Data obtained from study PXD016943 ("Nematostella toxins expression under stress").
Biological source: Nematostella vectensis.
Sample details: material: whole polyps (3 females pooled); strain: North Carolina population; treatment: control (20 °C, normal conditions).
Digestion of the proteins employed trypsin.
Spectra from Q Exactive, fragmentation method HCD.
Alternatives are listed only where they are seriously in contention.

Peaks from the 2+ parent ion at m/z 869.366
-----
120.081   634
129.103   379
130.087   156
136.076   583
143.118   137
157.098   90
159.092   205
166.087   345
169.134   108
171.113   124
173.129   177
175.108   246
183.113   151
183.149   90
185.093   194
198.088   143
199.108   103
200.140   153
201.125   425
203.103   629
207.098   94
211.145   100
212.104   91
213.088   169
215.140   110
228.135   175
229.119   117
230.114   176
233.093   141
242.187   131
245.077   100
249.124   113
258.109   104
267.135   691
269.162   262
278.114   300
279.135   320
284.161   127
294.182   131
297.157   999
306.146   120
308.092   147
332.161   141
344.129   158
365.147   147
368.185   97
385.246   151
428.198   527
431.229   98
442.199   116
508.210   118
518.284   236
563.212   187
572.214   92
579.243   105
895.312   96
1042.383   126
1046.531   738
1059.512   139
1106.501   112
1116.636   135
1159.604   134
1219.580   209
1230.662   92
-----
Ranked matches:
* YNSADDDNFTQVTTF (confidence 0.90)
PTMs: none
Theoretical neutral mass: 1736.7166 Da
Explained intensity: 23%
Cleavages seen: 7 of 14
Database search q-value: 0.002
Species: Nematostella vectensis
Peptide ends: one end was not made by the enzyme
Interpreted peaks:
166.087,y1
267.135,y2
368.185,y3
278.114,b2
365.147,b3
895.312,b8
1042.383,b9
249.124,y2-H2O
120.081,imm. F
136.076,imm. Y